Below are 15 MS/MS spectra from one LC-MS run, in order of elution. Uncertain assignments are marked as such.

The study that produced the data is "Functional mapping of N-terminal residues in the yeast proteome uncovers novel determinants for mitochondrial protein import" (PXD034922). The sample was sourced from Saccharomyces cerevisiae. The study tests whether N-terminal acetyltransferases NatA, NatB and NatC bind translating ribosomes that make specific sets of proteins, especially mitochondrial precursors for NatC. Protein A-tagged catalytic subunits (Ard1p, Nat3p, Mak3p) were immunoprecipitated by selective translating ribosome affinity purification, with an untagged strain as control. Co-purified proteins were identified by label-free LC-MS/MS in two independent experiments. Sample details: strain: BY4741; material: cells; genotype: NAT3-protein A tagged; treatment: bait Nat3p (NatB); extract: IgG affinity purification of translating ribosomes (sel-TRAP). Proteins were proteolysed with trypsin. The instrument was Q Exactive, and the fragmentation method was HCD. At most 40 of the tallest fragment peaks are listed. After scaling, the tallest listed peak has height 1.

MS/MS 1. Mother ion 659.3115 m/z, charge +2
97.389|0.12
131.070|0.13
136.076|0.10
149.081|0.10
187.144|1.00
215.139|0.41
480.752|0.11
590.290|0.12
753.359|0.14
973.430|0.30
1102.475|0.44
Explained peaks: y5 at 590.290, y6 +Y at 753.359, y8 +GY at 973.430, y9 +E at 1102.475, b2 +TL at 215.139, a2 at 187.144, imm. Y at 136.076
Potential peptides:
1. TLEGYYQETGR as its M+1 isotope | high
PTMs: none
Formula: C57H85N15O21
Matched intensity: 85%
Protein match: ATP-dependent helicase SGS1 (SGS1, P35187)
Residues: 980-990

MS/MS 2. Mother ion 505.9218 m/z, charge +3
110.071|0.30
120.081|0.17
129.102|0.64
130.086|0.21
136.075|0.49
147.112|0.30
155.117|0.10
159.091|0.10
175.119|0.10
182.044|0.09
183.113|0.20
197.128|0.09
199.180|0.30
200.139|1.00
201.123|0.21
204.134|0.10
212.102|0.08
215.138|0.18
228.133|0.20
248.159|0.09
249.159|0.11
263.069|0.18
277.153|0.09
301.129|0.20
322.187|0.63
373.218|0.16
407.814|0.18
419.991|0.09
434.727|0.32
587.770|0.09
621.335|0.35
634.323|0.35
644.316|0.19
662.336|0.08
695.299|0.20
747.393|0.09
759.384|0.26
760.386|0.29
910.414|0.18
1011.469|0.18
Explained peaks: y1 +R at 175.119, y2 +F at 322.187, y5 +EED at 695.299, y7 +SK at 910.414, y8 +T at 1011.469, y9++ +Y at 587.770, y10++ +L at 644.316, b2 +NI at 228.133, a2 at 200.139, imm. F at 120.081, imm. Y at 136.075
Potential peptides:
1. NILYTSKEEDFR as its M+1 isotope | very high
PTMs: none
Formula: C67H103N17O23
Matched intensity: 37%
Protein match: Multiple RNA-binding domain-containing protein 1 (MRD1, Q06106)
Residues: 351-362

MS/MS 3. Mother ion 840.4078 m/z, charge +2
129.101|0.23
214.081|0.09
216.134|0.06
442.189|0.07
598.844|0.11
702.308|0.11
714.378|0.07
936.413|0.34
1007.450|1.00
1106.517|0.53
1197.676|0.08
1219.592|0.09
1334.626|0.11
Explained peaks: y6 at 702.308, y8 +SF at 936.413, y9 +A at 1007.450, y10 +V at 1106.517, y11 +L at 1219.592, y12 +D at 1334.626, b3-H2O at 214.081, b5-H2O at 442.189
Potential peptides:
1. GSSLDLVASFSHDSTR as its M+1 isotope | high
PTMs: none
Formula: C70H111N21O27
Matched intensity: 81%
Protein match: U3 small nucleolar RNA-associated protein 9 (UTP9, P38882)
Residues: 2-17

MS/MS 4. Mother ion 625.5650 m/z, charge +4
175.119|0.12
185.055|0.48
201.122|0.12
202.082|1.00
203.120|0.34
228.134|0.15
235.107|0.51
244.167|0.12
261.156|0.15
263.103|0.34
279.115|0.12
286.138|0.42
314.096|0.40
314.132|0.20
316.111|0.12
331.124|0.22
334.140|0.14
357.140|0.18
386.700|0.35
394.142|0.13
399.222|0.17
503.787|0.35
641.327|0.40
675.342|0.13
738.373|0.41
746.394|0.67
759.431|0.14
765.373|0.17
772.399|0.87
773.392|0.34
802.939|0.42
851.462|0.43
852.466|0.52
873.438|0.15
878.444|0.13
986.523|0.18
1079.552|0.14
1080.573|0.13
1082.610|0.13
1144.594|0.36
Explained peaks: y1 +R at 175.119, y5 at 675.342, y6 +P at 772.399, y6++ at 386.700, y7 +T at 873.438, y8 +L at 986.523, y10 +SA at 1144.594, y11++ +H at 641.327, y13++ +PL at 746.394, y14++ +L at 802.939, y15++ +V at 852.466, b2 +SN at 202.082, b3 +E at 331.124, b2-NH3 at 185.055, b3-NH3 at 314.096, int DF-CO at 235.107, int DF at 263.103, int FM at 279.115, int EAD at 316.111, int ADF at 334.140, int DFM at 394.142
Potential peptides:
1. SNEADFMVLPLHSALTPEDQKR as its M+1 isotope | very high
PTMs: none
Formula: C108H172N30O36S
Matched intensity: 64%
Protein match: Putative ATP-dependent RNA helicase YLR419W (YLR419W, Q06698)
Residues: 887-908

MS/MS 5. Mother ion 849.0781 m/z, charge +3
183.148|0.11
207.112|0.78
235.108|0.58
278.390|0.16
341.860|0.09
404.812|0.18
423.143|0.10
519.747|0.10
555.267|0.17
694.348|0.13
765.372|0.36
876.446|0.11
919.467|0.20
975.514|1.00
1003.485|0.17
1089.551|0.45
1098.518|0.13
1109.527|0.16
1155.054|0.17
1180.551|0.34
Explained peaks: y6 at 765.372, y8 +PL at 975.514, y9 +N at 1089.551, b6 at 694.348, b9++ +ETN at 519.747, b10 +A at 1109.527, b10++ at 555.267, b11 +A at 1180.551
Potential peptides:
1. TIQHDVETNAAFQNPLFNDELK as its M+1 isotope | high
PTMs: none
Formula: C112H170N30O38
Matched intensity: 49%

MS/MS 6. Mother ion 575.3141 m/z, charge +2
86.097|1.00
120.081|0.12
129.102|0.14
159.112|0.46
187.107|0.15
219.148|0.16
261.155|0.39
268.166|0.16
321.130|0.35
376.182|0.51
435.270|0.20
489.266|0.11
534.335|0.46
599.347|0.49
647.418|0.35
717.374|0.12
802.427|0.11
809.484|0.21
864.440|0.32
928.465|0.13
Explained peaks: y2 +NK at 261.155, y3 +N[Deamidated] at 376.182, y4 +I at 489.266, y6 +DL at 717.374, y7 +F at 864.440, b2 +VS at 187.107, y1-H2O at 129.102, b3-H2O at 268.166, a2 at 159.112, imm. L/I at 86.097, imm. F at 120.081
Potential peptides:
1. VSVFDLIN[Deamidated]NK | high
PTMs: deamidation on N8
Formula: C52H84N12O17
Matched intensity: 58%
Protein match: Periodic tryptophan protein 2 (PWP2, P25635)
Residues: 37-46

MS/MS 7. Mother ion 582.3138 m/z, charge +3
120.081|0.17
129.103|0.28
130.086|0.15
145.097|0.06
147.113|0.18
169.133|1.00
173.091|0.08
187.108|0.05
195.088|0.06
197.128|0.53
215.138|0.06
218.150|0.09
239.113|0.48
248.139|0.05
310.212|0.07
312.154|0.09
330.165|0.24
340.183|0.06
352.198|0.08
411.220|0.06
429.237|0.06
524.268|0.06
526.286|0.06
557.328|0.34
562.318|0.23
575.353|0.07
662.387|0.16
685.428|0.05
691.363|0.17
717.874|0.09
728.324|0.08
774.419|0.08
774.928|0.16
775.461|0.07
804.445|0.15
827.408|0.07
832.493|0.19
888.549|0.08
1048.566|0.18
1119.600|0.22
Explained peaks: y1 +K at 147.113, y5 at 562.318, y6 +E at 691.363, y7 +L at 804.445, b2 +TA at 173.091, b7 at 728.324, b8 +V at 827.408, y1-H2O at 129.103, y1-NH3 at 130.086, a2 at 145.097
Potential peptides:
1. TAMPPTEVLLESIQSK as its M+1 isotope | high
PTMs: none
Formula: C76H130N18O26S
Matched intensity: 23%
Protein match: Pre-mRNA-splicing factor CEF1 (CEF1, Q03654)
Residues: 501-516

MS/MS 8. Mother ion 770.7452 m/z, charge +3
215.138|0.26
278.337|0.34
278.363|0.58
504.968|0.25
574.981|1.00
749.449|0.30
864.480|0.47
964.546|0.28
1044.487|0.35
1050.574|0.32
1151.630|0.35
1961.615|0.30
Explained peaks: y7 at 749.449, y8 +D at 864.480, y10 +SV at 1050.574, y11 +T at 1151.630, b10 at 1044.487
Potential peptides:
1. MDISKPVGSEITSVDFGILTAK as its M+2 isotope | low

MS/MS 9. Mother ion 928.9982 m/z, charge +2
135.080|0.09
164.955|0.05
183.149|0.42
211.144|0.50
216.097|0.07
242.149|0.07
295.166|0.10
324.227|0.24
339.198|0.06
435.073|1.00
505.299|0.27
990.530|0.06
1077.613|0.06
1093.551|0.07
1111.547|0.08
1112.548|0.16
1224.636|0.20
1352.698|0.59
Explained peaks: y2 +IY at 295.166, y4 +PL at 505.299, b2 +TN at 216.097, b10 at 1111.547, b11 +L at 1224.636, b12 +Q at 1352.698, b10-H2O at 1093.551, int PLI at 324.227
Potential peptides:
1. TNFPLHTNSVLQPLIY | high
PTMs: none
Formula: C87H133N21O24
Matched intensity: 39%
Protein match: U3 small nucleolar RNA-associated protein 20 (UTP20, P35194)
Residues: 1013-1028

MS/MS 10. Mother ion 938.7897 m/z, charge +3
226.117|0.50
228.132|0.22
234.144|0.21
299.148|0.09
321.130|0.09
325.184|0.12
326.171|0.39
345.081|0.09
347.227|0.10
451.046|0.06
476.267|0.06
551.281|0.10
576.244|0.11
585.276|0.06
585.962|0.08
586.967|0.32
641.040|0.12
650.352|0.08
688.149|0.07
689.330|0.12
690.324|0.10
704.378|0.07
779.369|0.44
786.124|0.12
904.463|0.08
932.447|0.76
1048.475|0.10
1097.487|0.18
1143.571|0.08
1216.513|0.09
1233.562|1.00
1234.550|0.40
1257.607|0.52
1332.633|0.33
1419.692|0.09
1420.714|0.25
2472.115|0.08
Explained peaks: y2 +SK at 234.144, y3 +L at 347.227, y4 +E at 476.267, y6 +VE at 704.378, y9 +NDD at 1048.475, y11 +GQ at 1233.562, y12 +V at 1332.633, y14++ +PQ at 779.369, b5 at 690.324, b7 +EI at 932.447, b10 +PLD at 1257.607, b21++ at 1234.550, y11-NH3 at 1216.513, b2-H2O at 226.117, int QV at 228.132, int PQV at 325.184, int PLD at 326.171, int PLDPQ at 551.281, int PWYE at 576.244, int PLDPQV at 650.352, int PWYEI at 689.330
Potential peptides:
1. DKPWYEIPLDPQVGQNDDVEELSK | high
PTMs: none
Formula: C125H188N30O44
Matched intensity: 76%
Protein match: Ribosome biogenesis protein MAK21 (MAK21, Q12176)
Residues: 216-239

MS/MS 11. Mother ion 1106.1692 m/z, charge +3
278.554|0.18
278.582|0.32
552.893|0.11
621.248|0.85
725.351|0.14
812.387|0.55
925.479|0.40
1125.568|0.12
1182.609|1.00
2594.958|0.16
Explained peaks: y7 at 725.351, y8 +S at 812.387, y9 +L at 925.479, y11 +SL at 1125.568, y12 +G at 1182.609
Potential peptides:
1. SGDSNSQSNNMSHFNPTTNIGSLLSSAASSFR as its M+1 isotope | low

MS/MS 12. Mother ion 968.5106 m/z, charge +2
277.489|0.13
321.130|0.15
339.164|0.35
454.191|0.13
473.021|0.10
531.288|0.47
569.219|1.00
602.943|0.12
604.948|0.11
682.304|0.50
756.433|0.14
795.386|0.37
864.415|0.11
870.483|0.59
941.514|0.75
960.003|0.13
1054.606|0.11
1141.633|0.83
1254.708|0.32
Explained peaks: y5 at 531.288, y7 +PK at 756.433, y9 +GG at 870.483, y10 +A at 941.514, y11 +L at 1054.606, y12 +S at 1141.633, y13 +L at 1254.708, b4 at 339.164, b5 +D at 454.191, b6 +D at 569.219, b7 +L at 682.304, b8 +L at 795.386, b9-H2O at 864.415, parent-NH3++ at 960.003
Potential peptides:
1. AN[Ammonia-loss]GLDDLLSLAGGPKPASTR | moderate

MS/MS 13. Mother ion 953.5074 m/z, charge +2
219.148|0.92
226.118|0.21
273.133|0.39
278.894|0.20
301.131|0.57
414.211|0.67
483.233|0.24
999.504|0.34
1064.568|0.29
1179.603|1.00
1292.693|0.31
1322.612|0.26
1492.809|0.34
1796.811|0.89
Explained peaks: y9 at 1064.568, y10 +N[Deamidated] at 1179.603, y11 +L at 1292.693, y13 +SL at 1492.809, b2 +NW at 301.131, b3 +L at 414.211, b4-H2O at 483.233, a2 at 273.133
Potential peptides:
1. NWLSLLN[Deamidated]GQLSLQQYK | high
PTMs: deamidation on N7
Formula: C87H136N22O26
Matched intensity: 57%
Protein match: Nucleolar complex protein 4 (NOC4, Q06512)
Residues: 260-275

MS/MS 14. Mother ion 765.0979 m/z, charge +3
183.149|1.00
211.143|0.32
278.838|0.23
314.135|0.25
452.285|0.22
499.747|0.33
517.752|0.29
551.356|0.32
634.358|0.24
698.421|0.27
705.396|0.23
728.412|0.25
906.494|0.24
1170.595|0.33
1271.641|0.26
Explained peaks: y6 at 728.412, y10 at 1170.595, y11 +T at 1271.641, b2 +LP at 211.143, a2 at 183.149, int PGAIL at 452.285, int PGAILV at 551.356
Potential peptides:
1. LPPGAILVFLTGQQEITHMVK as its M+1 isotope | low

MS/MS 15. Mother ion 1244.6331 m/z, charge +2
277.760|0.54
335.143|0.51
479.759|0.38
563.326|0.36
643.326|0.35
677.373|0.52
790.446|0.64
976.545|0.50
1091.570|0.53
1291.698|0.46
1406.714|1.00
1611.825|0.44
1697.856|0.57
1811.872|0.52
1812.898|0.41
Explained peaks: y4 at 563.326, y5 +N at 677.373, y6 +L at 790.446, y8 +SV at 976.545, y9 +D at 1091.570, y11 +SL at 1291.698, y12 +D at 1406.714, y15 +SGF at 1697.856, y16 +N at 1811.872
Potential peptides:
1. LLGGSTFNSGFDSLDSVLNLQFR as its M+1 isotope | high
PTMs: none
Formula: C111H171N29O36
Matched intensity: 66%
Protein match: Cargo-transport protein YPP1 (YPP1, P46951)
Residues: 28-50